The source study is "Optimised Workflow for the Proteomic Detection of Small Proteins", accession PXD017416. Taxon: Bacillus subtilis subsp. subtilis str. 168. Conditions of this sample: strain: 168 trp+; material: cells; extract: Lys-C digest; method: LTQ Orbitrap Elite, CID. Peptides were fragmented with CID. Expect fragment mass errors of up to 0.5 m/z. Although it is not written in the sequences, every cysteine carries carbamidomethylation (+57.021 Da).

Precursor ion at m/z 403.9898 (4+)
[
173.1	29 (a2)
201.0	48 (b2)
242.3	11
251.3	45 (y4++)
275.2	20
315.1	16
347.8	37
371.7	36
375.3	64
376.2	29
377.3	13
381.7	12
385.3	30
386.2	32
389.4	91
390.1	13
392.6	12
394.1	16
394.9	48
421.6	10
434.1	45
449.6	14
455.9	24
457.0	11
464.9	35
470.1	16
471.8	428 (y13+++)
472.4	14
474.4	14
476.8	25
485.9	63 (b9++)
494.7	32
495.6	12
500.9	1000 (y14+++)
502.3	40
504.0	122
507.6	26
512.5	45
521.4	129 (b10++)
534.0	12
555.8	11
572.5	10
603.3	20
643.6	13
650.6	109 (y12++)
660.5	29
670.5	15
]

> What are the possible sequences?
ISLSIRATQAAPEKK
Posterior probability: 99%

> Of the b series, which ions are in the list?
b2, b9 and b10.

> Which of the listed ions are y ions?
y4, y12, y13 and y14.

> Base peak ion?
That peak, m/z 500.9, is y14+++: the last 14 residues (SLSIRATQAAPEKK), charge 3+.